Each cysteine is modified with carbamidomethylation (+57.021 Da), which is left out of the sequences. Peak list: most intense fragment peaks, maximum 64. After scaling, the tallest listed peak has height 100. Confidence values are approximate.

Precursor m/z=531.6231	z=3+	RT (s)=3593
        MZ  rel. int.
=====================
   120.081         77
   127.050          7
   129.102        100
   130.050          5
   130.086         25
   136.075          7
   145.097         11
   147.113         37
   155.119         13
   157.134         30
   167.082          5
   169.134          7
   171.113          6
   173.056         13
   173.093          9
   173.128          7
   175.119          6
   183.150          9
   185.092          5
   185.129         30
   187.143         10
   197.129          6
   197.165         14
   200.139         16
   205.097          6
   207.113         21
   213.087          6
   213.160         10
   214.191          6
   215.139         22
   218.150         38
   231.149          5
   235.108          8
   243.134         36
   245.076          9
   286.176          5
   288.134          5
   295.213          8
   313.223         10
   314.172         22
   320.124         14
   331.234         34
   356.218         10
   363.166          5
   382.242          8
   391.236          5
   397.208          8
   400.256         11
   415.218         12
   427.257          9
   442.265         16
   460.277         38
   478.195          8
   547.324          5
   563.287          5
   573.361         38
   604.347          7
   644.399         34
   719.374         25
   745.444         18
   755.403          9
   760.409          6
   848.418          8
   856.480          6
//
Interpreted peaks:
* 147.113 = y1 +K
* 218.150 = y2 +A
* 331.234 = y3 +L
* 460.277 = y4 +E
* 573.361 = y5 +I
* 644.399 = y6 +A
* 745.444 = y7 +T
* 313.223 = b3 +KIA
* 400.256 = b4 +S
* 547.324 = b5 +F
* 604.347 = b6 +G
* 719.374 = b7 +D
* 848.418 = b8 +E
* 129.102 = y1-H2O
* 130.086 = y1-NH3
* 200.139 = y2-H2O
* 442.265 = y4-H2O
* 856.480 = y8-H2O
* 295.213 = b3-H2O
* 382.242 = b4-H2O
* 214.191 = a2
* 145.097 = int. TA-CO
* 157.134 = int. IA-CO
* 173.056 = int. GD
* 173.093 = int. TA
* 185.129 = int. IA
* 205.097 = int. FG
* 207.113 = int. SF-CO
* 215.139 = int. IE-CO
* 235.108 = int. SF
* 243.134 = int. IE
* 245.076 = int. DE
* 286.176 = int. TAI
* 314.172 = int. AIE
* 320.124 = int. FGD
* 356.218 = int. IEL
* 363.166 = int. ASFG
* 415.218 = int. ETAI
* 427.257 = int. AIEL
* 120.081 = Imm-F
Interpretation: KIASFGDETAIELAK
Match probability: 99%
Formula: C71H117N17O24 | Calculated mass: 1591.8457 Da | Share of listed intensity explained: 83% | Cleavages seen: 12 of 14 | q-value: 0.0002

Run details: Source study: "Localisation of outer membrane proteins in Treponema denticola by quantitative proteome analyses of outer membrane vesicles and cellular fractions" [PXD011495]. Source organism: Treponema denticola ATCC 35405. The proteins were cleaved with trypsin. Recorded on Q Exactive.